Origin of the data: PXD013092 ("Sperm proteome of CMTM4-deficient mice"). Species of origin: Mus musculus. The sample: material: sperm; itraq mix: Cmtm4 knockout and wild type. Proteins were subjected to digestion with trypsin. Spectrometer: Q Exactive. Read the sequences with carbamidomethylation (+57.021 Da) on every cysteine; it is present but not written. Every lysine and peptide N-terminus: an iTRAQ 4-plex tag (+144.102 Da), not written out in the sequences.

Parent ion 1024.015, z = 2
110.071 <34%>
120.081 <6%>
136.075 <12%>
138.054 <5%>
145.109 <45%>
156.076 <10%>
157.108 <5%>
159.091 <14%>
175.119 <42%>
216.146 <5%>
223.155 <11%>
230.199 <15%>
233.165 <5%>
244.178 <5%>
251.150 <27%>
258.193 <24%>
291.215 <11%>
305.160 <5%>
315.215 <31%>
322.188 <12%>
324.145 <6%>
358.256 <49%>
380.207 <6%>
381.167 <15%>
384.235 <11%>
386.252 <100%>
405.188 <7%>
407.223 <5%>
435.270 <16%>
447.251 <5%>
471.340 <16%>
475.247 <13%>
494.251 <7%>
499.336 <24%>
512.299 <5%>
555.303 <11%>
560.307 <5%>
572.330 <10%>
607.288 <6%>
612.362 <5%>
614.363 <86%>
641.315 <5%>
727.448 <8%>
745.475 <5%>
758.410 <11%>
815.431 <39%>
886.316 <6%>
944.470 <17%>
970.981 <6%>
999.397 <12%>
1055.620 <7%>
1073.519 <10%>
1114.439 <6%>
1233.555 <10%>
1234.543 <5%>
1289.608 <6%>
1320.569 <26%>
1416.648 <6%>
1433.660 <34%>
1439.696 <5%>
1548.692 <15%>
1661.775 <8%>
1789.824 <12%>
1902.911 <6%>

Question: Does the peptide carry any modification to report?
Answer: None to report.

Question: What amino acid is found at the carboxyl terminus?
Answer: Arginine, i.e. R.

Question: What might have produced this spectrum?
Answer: LGALDLSCEEGWHLFR 99%

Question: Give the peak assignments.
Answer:
110.07 H immonium
120.08 F immonium
145.11 cleaved tag
157.11 y1-H2O
159.09 W immonium
175.12 y1
223.16 internal-HL-CO
230.20 a1
251.15 internal-HL
258.19 b1
305.16 y2-NH3
315.22 b2
322.19 y2
324.15 internal-WH
358.26 a3
381.17 internal-GWH
386.25 b3
435.27 y3
471.34 a4
494.25 internal-GWHL
499.34 b4
555.30 y4-NH3
572.33 y4
614.36 b5
727.45 b6
758.41 y5
815.43 y6
944.47 y7
1073.52 y8
1233.56 y9
1289.61 b11
1320.57 y10
1416.65 y11-NH3
1433.66 y11
1548.69 y12
1661.78 y13
1789.82 y15

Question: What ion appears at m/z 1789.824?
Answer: The ion observed at m/z 1789.824 is y15. It represents the last 15 residues (GALDLSCEEGWHLFR), charge 1+.

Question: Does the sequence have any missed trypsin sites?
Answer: None.

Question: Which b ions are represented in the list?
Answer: b1, b2, b3, b4, b5, b6 and b11.